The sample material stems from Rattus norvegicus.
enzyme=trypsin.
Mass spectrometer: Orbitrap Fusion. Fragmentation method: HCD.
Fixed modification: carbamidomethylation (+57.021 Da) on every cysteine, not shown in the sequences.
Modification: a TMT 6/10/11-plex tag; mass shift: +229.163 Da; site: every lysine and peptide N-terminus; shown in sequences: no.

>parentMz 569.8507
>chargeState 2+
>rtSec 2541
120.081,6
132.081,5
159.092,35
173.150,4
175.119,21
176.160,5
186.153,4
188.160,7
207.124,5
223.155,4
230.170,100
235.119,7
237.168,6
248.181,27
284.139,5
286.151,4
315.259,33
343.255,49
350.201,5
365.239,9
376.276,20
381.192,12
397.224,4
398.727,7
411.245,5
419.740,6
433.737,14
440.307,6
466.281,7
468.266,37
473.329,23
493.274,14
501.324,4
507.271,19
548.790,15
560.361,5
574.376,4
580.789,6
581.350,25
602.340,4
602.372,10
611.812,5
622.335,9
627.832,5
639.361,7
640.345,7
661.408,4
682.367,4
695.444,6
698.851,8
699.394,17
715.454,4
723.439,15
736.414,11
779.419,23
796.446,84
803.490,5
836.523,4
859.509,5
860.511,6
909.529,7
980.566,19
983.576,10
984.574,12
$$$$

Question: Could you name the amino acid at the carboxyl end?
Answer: Arginine, R.

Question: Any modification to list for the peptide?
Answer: None to report.

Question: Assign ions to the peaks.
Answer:
y(1) +R: 175.119
y(4) +WLQ: 602.340
y(5) +P: 699.394
y(5)^2: 350.201
y(6) +P: 796.446
y(6)^2: 398.727
b(1) +L: 343.255
b(2) +P: 440.307
b(4) +PW: 723.439
b(5) +L: 836.523
y(2)-17: 286.151
y(5)-17: 682.367
y(6)-17: 779.419
a(1): 315.259
a(4): 695.444
internal PPW: 381.192
internal PWL: 397.224
internal PPWLQ: 622.335
imm(W): 159.092
whole tag: 230.170

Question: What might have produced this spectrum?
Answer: LPPWLQR
Confidence in the match: near certain
Further peaks fit a co-eluting peptide: LTGTLSGWTSPK, charge 3, m/z 569.34; its peaks: y(1) 376.276, y(2) 473.329, b(3) 501.324, y(3) 560.361, b(4) 602.372, y(4) 661.408, b(5) 715.454, b(7) 859.509